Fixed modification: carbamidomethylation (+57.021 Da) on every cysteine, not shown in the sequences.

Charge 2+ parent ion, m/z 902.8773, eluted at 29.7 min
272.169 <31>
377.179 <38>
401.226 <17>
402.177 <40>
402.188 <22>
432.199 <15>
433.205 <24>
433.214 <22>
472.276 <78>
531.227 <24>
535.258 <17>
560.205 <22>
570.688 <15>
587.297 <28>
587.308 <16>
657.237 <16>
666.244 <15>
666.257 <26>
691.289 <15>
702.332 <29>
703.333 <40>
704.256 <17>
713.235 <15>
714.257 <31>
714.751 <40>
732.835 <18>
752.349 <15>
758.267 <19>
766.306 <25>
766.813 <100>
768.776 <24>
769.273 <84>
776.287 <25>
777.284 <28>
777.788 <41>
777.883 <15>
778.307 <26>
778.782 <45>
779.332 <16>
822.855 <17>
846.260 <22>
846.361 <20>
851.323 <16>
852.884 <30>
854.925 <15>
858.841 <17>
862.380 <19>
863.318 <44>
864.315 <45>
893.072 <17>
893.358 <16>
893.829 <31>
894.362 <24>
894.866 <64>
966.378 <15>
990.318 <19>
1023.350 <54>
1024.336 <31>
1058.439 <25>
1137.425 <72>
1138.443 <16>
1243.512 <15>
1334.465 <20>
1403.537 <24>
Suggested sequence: CIQCGQY(+79.97)LDDPDLK, 0.90
Mass error: +10.6 ppm
Bonds covered: 9 of 13
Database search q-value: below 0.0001
Protein: DNA (cytosine-5)-methyltransferase 1 (DNMT1, P26358)
Residues: 353-366
Order not fixed by the main ion series: G5-Q6, P11-K14
Matched peaks:
- 402.18: b3
- 472.28: y4
- 587.31: y5
- 702.33: y6
- 766.31: y12^2+
- 822.86: y13^2+
- 894.36: parent-NH3^2+
- 990.32: b7
- 1058.44: y8
- 1243.51: y10
- 1403.54: y11

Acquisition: The biological source of the sample is Homo sapiens. The sample: strain: HEK293T; material: cell lysate; extract: TiO2 phosphopeptide enrichment. Proteins were digested with trypsin.